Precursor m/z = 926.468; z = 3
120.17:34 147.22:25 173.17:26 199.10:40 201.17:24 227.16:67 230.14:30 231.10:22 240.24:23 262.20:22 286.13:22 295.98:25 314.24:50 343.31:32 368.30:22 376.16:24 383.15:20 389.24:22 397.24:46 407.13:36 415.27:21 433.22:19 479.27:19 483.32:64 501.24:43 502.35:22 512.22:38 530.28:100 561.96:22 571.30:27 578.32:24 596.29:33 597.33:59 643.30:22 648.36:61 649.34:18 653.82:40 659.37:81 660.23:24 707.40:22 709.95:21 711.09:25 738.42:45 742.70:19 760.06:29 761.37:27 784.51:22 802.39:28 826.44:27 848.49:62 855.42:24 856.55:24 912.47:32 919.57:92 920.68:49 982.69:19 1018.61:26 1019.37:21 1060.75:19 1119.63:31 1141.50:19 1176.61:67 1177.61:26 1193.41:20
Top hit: [+26.0157]-EASTDEPGVNDLFTVGTVASILQM[+15.9949]LK, high, 90%
Cleavages seen: 16 of 25 | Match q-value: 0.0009 | Order not fixed by the main ion series: E1-A2, P7-V9, N10-D11, L12-V15, L22-Q23, M24-L25
Annotated peaks: 120.17: immonium F; 147.22: y1; 199.10: a2; 227.16: b2; 286.13: a3; 314.24: b3; 389.24: y3-H2O; 397.24: b4-H2O; 407.13: y3; 415.27: b4; 512.22: b5-H2O; 530.28: b5; 571.30: b11++; 648.36: y5; 649.34: y5 13C; 659.37: b6; 660.23: b6 13C; 761.37: y6; 848.49: y7; 912.47: b9; 919.57: y8; 920.68: y8 13C; 1018.61: y9; 1119.63: y10; 1141.50: b11; 1176.61: y11; 1177.61: y11 13C

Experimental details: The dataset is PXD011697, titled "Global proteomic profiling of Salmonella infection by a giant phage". Sample details: organism: Salmonella enterica serovar Typhimurium; material: cells; medium: M9CA medium with glucose. The peptides come from proteins digested with trypsin. MS used: Orbitrap Fusion Lumos. Fragments were measured at unit resolution, so match them within 0.5 m/z.